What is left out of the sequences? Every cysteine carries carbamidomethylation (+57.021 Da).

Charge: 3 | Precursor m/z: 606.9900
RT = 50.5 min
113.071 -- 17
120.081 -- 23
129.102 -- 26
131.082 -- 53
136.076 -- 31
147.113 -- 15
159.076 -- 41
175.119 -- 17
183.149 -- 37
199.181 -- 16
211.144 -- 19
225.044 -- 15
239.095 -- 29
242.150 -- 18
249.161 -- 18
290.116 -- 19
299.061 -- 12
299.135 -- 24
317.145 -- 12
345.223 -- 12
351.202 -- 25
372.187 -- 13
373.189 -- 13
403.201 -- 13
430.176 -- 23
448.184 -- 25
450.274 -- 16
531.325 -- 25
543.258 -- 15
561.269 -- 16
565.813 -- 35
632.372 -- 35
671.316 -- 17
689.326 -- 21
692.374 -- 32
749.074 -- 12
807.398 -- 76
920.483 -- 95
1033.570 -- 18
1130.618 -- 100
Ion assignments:
147.113	y(1) +K
351.202	y(3) +GF
450.274	y(4) +V
692.374	y(6) +NQ
807.398	y(7) +D
920.483	y(8) +L
1033.570	y(9) +L
1130.618	y(10) +P
565.813	y(10)^2
159.076	b(2) +SA
317.145	b(4) +SA
448.184	b(5) +M
561.269	b(6) +L
689.326	b(7) +Q
129.102	y(1)-H2O
299.135	b(4)-H2O
430.176	b(5)-H2O
543.258	b(6)-H2O
671.316	b(7)-H2O
131.082	a(2)
183.149	int. PL-CO
211.144	int. PL
242.150	int. LQ
290.116	int. SAM
373.189	int. MLQ
403.201	int. SAML
120.081	imm(F)
Likeliest peptide: SASAMLQPLLDNQVGFK (90%)
Modified residues: none; Formula: C80H131N21O25S; Error: +7.5 ppm; Matched intensity: 77%; Cleavages seen: 12 of 16; Source protein: Proteasome subunit beta type-1 (PSMB1, P20618); Location: 168-184; Precursor neutral mass: 1817.948 Da; Residues the ladder does not order: S1-A2, S3-A4, N12-Q13, G15-F16

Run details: The sample comes from Homo sapiens. Fragmentation type: HCD.